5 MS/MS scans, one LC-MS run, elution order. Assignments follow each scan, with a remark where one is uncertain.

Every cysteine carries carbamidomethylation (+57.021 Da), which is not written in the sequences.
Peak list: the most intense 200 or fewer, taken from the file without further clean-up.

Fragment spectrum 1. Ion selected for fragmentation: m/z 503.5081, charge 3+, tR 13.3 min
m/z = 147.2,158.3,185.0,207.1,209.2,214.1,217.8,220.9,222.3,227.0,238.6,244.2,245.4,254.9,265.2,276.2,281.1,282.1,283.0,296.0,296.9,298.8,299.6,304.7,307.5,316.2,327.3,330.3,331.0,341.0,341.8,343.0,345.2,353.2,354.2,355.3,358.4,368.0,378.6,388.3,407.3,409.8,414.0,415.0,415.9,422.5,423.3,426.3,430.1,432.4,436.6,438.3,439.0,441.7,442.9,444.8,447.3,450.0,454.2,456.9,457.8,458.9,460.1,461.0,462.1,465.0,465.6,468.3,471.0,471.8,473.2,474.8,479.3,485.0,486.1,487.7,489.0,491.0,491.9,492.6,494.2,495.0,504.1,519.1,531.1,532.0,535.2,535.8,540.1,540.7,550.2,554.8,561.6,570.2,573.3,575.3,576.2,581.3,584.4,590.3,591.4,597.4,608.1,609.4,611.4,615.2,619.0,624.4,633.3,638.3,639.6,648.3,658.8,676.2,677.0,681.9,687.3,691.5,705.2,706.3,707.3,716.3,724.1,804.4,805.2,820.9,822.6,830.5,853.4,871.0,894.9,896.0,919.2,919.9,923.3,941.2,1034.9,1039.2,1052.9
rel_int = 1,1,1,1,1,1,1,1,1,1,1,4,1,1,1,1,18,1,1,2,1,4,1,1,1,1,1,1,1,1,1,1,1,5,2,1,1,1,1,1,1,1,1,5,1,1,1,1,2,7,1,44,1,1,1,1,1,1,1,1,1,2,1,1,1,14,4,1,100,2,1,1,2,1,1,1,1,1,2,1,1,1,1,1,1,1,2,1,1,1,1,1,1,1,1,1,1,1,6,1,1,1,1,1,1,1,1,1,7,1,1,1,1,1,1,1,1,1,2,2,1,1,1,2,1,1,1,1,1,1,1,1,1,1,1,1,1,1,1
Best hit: GRSECDS[Phospho]S[Phospho]PEPK
ID confidence: strong
Lower-ranked matches: nothing close
Assignments: 244.2 y(2), 353.2 b(6)++, 471.0 p-H3PO4+++, 584.4 b(10)-H3PO4++, 705.2 b(6), 804.4 y(6)

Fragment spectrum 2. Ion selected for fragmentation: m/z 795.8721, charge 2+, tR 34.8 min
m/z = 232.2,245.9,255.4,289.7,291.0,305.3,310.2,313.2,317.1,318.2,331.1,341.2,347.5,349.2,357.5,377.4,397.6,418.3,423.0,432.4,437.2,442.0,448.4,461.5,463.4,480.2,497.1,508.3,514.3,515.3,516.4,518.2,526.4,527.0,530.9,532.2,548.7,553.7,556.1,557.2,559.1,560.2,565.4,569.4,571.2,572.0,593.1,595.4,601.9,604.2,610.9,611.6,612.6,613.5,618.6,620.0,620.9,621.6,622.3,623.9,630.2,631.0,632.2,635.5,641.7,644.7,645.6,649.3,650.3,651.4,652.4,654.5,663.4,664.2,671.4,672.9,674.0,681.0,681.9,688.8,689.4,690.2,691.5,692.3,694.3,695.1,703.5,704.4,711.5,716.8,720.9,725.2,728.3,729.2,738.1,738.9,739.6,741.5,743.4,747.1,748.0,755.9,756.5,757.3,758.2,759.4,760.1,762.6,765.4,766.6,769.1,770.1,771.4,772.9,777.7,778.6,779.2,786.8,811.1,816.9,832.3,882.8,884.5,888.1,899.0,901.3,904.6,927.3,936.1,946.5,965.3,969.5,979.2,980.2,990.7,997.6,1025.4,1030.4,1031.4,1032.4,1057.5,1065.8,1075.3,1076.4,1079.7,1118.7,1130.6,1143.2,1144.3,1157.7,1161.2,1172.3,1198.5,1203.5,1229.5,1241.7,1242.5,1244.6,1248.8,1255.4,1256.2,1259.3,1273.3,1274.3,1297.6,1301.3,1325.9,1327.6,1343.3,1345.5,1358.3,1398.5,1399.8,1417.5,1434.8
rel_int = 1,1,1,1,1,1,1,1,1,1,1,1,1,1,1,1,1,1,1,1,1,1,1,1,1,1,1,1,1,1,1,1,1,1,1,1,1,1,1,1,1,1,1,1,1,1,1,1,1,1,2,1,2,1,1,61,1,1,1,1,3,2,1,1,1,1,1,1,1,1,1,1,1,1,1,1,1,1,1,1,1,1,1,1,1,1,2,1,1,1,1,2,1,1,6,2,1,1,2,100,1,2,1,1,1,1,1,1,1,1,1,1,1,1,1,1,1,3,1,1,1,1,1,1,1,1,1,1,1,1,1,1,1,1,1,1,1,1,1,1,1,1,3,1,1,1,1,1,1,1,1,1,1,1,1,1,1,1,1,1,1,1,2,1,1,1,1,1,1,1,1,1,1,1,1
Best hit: ANS[Phospho]PPREFPPATAR
ID confidence: strong
Lower-ranked matches: nothing close
Assignments: 610.9 y(11)-H2O++, 620.0 y(11)++, 747.1 p-H3PO4++, 786.8 p-H2O++, 1075.3 b(10)-H3PO4

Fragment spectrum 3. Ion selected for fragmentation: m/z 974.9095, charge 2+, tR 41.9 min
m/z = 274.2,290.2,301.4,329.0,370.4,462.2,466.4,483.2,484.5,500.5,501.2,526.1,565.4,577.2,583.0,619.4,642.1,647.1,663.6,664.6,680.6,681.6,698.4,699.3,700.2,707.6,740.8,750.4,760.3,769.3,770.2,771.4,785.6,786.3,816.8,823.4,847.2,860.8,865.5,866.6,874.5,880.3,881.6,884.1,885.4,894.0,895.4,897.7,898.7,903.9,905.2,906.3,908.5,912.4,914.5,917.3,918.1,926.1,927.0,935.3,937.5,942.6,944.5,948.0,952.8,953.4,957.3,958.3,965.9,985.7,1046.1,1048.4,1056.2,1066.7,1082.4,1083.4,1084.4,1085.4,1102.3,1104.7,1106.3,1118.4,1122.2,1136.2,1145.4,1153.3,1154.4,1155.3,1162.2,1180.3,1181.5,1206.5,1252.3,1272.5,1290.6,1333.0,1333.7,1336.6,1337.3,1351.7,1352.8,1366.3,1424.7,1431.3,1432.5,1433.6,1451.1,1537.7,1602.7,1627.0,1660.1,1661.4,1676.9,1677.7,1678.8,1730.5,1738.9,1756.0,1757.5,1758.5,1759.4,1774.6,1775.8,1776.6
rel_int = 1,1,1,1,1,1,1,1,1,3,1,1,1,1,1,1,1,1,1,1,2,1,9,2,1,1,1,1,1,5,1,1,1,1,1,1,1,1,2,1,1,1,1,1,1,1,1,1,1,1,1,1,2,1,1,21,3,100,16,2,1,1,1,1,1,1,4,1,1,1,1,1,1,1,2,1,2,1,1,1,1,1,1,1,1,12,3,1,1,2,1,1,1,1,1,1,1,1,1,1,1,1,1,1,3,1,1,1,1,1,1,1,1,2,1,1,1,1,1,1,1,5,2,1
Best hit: MSCFSRPSMS[Phospho]PTPLDR
ID confidence: strong
Lower-ranked matches: nothing close
Assignments: 500.5 y(4), 698.4 y(6), 699.3 y(6) isotope, 769.3 b(6), 770.2 b(6) isotope, 926.1 p-H3PO4++, 935.3 b(8)-H2O, 1082.4 y(10)-H3PO4, 1083.4 y(10)-H3PO4 isotope, 1153.3 b(10)-H3PO4, 1154.4 b(10)-H3PO4 isotope, 1180.3 y(10), 1181.5 y(10) isotope, 1432.5 b(12)-NH3, 1433.6 b(12)-NH3 isotope, 1774.6 b(15), 1775.8 b(15) isotope

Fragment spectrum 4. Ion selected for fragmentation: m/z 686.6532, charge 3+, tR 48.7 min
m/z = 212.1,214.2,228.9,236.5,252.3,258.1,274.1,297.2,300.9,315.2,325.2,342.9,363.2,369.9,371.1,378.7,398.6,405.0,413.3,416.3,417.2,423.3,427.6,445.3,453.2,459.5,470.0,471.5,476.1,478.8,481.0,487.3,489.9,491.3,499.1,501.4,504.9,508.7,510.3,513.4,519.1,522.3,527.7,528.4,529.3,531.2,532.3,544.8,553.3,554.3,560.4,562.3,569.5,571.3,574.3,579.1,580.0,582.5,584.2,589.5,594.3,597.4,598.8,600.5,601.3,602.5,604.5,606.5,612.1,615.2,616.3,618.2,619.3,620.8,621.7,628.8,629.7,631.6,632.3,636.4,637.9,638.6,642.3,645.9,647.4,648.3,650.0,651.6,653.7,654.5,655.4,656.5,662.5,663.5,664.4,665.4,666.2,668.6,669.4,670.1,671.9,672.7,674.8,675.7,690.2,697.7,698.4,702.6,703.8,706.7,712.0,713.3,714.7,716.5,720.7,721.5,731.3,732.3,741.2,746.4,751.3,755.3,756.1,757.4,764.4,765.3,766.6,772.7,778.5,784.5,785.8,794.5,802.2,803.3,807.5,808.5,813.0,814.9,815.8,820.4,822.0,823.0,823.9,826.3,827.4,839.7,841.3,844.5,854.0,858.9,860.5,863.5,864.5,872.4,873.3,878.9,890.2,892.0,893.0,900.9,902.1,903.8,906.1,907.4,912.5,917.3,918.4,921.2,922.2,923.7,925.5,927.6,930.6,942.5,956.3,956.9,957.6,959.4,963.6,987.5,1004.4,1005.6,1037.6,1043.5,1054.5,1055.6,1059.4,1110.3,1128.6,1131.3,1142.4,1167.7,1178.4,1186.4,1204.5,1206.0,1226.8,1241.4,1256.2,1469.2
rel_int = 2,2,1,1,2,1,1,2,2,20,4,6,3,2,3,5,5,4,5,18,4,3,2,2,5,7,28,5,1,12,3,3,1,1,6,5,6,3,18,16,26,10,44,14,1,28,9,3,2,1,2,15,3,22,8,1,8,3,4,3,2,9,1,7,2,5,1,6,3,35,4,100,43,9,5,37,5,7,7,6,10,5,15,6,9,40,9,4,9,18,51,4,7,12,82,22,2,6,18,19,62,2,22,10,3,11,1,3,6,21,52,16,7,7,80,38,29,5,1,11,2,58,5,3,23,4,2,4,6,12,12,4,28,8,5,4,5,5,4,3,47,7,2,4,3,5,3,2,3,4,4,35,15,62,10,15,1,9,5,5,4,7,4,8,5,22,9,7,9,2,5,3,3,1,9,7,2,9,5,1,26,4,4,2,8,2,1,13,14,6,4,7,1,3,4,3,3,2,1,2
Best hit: TRPGSFQS[Phospho]LSDALSDTPAK
ID confidence: weak
Lower-ranked matches: TRPGS[Phospho]FQSLSDALSDTPAK, very weak; T[Phospho]RPGSFQSLSDALSDTPAK, very weak
The fragments leave the site open.
Assignments, assuming the first: 315.2 y(3), 416.3 y(4), 417.2 y(4) isotope, 478.8 b(9)-H3PO4++, 522.3 b(10)-H3PO4++, 527.7 b(9)++, 531.2 y(5), 532.3 y(5) isotope, 562.3 b(10)-H2O++, 571.3 b(10)++, 615.2 b(12)-H3PO4++, 618.2 y(6), 619.3 y(6) isotope, 628.8 b(11)++, 655.4 b(12)-H2O++, 664.4 b(12)++, 671.9 b(13)-H3PO4++, 697.7 y(13)-H2O++, 706.7 y(13)++, 713.3 y(7)-H2O, 720.7 b(13)++, 731.3 y(7), 732.3 y(7) isotope, 755.3 b(14)-H2O++, 764.4 b(14)++, 772.7 b(15)-H3PO4++, 822.0 b(15)++, 863.5 b(16)-H2O++, 872.4 b(16)++, 892.0 y(17)-H2O++, 907.4 b(18)-H3PO4++, 917.3 y(9), 918.4 y(9) isotope, 956.3 b(18)++, 1004.4 y(10), 1005.6 y(10) isotope, 1043.5 b(10)-H3PO4

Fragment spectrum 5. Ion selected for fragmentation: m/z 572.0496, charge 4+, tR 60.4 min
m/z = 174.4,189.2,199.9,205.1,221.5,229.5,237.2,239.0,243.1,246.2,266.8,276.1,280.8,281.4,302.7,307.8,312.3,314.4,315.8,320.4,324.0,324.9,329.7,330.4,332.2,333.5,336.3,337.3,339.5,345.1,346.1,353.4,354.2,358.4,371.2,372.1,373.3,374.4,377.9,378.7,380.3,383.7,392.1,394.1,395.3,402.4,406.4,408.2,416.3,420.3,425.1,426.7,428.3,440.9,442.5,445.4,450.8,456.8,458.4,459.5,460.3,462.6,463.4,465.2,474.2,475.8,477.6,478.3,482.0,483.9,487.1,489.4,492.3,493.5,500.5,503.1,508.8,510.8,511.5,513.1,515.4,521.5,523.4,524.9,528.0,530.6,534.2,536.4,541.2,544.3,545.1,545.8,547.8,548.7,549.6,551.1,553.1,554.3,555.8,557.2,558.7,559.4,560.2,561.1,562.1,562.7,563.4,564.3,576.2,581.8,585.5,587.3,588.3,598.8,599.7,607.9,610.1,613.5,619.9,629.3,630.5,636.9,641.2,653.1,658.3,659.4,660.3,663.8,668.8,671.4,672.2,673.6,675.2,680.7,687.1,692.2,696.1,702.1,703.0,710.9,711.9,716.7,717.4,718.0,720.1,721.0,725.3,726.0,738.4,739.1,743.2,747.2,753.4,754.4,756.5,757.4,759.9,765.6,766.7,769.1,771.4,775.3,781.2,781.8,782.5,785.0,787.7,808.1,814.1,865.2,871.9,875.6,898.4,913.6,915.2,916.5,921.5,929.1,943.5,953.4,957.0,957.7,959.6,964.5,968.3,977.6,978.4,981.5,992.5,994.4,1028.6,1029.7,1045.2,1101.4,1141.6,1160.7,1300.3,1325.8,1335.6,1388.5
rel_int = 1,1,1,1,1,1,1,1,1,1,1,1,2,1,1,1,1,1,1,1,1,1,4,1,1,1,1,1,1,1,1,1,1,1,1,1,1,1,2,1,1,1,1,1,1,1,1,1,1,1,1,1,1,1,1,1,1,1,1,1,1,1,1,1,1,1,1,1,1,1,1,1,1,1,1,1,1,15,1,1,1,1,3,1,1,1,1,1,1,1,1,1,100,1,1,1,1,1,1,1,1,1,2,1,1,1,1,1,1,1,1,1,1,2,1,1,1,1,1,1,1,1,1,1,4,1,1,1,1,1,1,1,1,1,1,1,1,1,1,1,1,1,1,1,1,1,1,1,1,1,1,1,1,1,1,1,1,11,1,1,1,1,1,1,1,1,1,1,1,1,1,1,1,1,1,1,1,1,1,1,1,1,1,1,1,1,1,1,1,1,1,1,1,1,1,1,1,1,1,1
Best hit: GPRT[Phospho]PS[Phospho]PPPPILEDIILGKK
ID confidence: strong
Lower-ranked matches: nothing close
Assignments: 329.7 b(6)-H3PO4++, 510.8 y(14)+++, 547.8 p-H3PO4++++, 598.8 y(16)+++, 658.3 b(6)-H3PO4, 659.4 b(6)-H3PO4 isotope, 765.6 y(14)++

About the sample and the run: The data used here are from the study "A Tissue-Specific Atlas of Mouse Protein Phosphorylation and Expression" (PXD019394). The biological material was derived from Mus musculus. Tissue protein extracts separated by SDS-PAGE (65 µg), gel slices digested in-gel with trypsin; phosphopeptides enriched by SCX fractionation and IMAC; LC-MS/MS on LTQ-Velos-Orbitrap. Sample details: run type: fraction series; material: testis; extract: phosphopeptides, SCX-IMAC enrichment; fraction: 8. The digesting enzyme was trypsin. Dissociation method: CID. Expect fragment mass errors of up to 0.5 m/z.